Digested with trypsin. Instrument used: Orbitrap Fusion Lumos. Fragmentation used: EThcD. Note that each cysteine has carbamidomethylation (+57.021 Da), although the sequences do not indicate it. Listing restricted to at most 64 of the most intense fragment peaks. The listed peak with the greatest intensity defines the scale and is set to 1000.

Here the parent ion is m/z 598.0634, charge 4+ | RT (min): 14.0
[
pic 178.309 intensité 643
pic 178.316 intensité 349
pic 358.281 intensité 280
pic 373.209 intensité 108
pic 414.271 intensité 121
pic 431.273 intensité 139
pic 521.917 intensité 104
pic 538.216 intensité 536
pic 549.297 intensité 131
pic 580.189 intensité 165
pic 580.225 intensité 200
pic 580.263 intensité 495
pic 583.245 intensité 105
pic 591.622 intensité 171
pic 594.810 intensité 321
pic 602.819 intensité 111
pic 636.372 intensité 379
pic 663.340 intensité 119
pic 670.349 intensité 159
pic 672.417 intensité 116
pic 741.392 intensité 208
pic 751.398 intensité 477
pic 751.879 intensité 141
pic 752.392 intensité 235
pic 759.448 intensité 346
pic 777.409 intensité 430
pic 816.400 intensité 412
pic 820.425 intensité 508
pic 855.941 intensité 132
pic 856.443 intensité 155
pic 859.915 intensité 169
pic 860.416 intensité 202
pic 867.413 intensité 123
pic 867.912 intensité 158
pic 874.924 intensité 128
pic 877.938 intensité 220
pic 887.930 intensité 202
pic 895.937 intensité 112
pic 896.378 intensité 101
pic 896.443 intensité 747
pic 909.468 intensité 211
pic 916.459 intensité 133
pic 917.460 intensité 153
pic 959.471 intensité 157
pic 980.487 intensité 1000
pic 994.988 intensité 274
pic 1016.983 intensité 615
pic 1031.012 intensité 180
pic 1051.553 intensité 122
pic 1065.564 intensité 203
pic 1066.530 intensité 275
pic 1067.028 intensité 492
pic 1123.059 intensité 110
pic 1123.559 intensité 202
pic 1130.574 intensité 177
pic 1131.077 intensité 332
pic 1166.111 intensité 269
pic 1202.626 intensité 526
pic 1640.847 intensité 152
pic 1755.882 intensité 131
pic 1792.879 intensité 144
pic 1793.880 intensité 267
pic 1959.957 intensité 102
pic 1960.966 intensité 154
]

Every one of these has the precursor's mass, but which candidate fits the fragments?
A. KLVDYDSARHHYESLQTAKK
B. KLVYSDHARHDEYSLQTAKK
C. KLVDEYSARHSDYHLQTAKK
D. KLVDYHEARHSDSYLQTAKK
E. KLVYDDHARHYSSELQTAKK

A fits best. b, y, c and z ions that find a matching peak: 30 for A, 17 for B, 14 for C, 16 for D and 18 for E.

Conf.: 0.99
Peak assignments: y10^2 (602.819), y19^2 (1131.077), z4 (431.273), z6 (672.417), z7 (759.448), z9 (1051.553), z10^2 (594.810), z11^2 (663.340), z12^2 (741.392), z14^2 (820.425), z15^2 (877.938), z16^2 (959.471), z17^2 (1016.983), z19^2 (1123.059), c3 (358.281), c5 (636.372), c6 (751.398), c8 (909.468), c9 (1065.564), c10 (1202.626), c11^2 (670.349), c12^2 (751.879), c13^2 (816.400), c14^2 (859.915), c15^2 (916.459), c16 (1959.957), c16^2 (980.487), c17^2 (1031.012), c18^2 (1066.530), c19^2 (1130.574), z14+H (1640.847), z15+H (1755.882), c14^2 13C (860.416), c18^2 13C (1067.028), z19^2 13C (1123.559), c16 13C (1960.966)